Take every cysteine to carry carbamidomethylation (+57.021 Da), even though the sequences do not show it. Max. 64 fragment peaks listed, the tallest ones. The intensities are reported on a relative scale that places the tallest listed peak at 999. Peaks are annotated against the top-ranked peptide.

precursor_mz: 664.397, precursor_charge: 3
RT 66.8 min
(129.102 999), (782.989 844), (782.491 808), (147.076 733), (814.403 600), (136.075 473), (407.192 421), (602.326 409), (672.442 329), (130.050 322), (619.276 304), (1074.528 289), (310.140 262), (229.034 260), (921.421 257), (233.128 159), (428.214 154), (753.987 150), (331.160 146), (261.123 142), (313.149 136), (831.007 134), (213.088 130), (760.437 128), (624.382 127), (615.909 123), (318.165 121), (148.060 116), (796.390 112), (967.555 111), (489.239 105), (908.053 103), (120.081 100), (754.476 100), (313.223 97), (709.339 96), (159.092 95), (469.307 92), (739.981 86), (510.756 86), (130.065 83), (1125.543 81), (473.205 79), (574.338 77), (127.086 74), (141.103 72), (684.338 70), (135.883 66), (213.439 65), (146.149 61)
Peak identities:
331.160 → y4
428.214 → y5
313.223 → b3
469.307 → b5
615.909 → b12(2+)
672.442 → b13(2+)
753.987 → b14(2+)
782.491 → b15(2+)
831.007 → b16(2+)
908.053 → b18(2+)
313.149 → y4-18
136.075 → imm. Y
782.989 → b15(2+) iso1
Leading candidate: KAIGVKPPRGILLYGPPGTG
Match probability: 90%
Mods: none
Theoretical neutral mass: 1990.1728 Da
Organism: Homo sapiens
Order not fixed by the main ion series: K1-I3, G4-V5, K6-L12, P17-G18, T19-G20

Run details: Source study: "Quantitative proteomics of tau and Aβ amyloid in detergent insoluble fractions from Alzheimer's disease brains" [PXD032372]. The origin of the sample is Homo sapiens. 1% sarkosyl extraction of frontal cortex, 100,000g pellet, trypsin or Lys-N digestion, stable isotope labelled standards, label-free LC-MS/MS on Orbitrap. Recorded for this sample: material: frontal cortex; clinical group: Alzheimer's disease. Digestion was done with Lys-N. Instrument = Orbitrap Eclipse; fragmentation = HCD.